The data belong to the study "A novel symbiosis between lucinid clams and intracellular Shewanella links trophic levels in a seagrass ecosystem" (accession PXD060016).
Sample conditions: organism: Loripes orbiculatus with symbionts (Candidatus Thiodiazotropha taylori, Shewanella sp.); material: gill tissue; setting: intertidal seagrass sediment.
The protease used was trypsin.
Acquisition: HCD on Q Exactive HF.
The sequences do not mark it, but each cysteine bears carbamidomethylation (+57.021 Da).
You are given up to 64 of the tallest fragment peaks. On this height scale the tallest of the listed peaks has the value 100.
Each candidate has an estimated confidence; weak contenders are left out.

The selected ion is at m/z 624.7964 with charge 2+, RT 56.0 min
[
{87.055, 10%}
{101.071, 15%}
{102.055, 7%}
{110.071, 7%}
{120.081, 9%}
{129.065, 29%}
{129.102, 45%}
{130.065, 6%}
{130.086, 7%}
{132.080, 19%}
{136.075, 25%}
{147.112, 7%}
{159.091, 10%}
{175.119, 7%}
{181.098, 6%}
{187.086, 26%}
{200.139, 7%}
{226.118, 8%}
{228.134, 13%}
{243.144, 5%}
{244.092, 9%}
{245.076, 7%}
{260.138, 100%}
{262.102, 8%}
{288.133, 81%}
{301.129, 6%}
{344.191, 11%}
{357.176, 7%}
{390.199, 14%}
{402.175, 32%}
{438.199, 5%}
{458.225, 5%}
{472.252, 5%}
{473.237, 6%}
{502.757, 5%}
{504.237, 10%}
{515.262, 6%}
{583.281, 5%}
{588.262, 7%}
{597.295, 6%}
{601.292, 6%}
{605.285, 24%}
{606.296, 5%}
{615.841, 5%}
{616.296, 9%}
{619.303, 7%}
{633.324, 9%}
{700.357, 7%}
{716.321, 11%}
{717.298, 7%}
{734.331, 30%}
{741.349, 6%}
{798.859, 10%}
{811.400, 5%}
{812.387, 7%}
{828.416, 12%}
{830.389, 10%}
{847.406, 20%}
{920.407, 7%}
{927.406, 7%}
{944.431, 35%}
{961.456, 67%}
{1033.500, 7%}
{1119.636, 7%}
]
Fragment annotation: 262.102 (y2 +QD); 390.199 (y3 +K); 504.237 (y4 +N); 605.285 (y5 +T); 734.331 (y6 +E); 847.406 (y7 +L); 961.456 (y8 +N); 288.133 (b2 +TW); 402.175 (b3 +N); 515.262 (b4 +L); 244.092 (y2-18); 245.076 (y2-17); 588.262 (y5-17); 716.321 (y6-18); 717.298 (y6-17); 830.389 (y7-17); 944.431 (y8-17); 260.138 (a2); 200.139 (int(NL-28)); 228.134 (int(NL)); 243.144 (int(NK)); 301.129 (int(WN)); 344.191 (int(TNK)); 357.176 (int(NLE)); 458.225 (int(NLET)); 472.252 (int(TNKQ)); 473.237 (int(ETNK)); 87.055 (imm. N); 101.071 (imm. Q); 102.055 (imm. E); 159.091 (imm. W)
Potential peptides:
#1 TWNLETNKQD (99%)
Elemental formula: C53H81N15O20 | Monoisotopic mass: 1247.5782 Da | Precursor mass error: +0.0 ppm | Share of listed intensity explained: 63% | Cleavages seen: 7 of 9 | Protein match: Type VI secretion system tube protein Hcp (JAZ07_22300, A0A9E4N7U1) | Order not fixed by the main ion series: T1-W2, Q9-D10